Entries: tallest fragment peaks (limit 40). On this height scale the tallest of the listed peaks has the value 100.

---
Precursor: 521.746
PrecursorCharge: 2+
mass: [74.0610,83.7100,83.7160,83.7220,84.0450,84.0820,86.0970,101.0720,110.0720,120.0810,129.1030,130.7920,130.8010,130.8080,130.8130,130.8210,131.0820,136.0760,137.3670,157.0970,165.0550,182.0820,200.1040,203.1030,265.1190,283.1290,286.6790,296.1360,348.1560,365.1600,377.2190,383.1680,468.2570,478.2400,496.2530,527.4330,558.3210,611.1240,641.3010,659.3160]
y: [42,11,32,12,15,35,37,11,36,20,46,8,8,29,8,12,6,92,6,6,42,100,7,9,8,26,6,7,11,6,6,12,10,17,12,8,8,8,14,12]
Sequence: GTHSLYTTY
P(correct): 0.99
Not ruled out: none in contention
Theoretical neutral mass: 1041.4767 Da | Intensity explained: 55% | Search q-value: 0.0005
Ion assignments:
74.0610  immonium T
86.0970  immonium L/I
110.0720  immonium H
131.0820  a2
136.0760  immonium Y
182.0820  y1
203.1030  internal-TT
265.1190  y2-H2O
283.1290  y2
296.1360  b3
365.1600  b4-H2O
383.1680  b4
468.2570  a5
478.2400  b5-H2O
496.2530  b5
641.3010  b6-H2O
659.3160  b6

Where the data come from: Species: Homo sapiens. Conditions of this sample: material: leukemic blasts; clinical group: acute myeloid leukemia; extract: MHC class I peptides. There was no protease digestion in this experiment. Measurements were performed with Q Exactive HF as the instrument.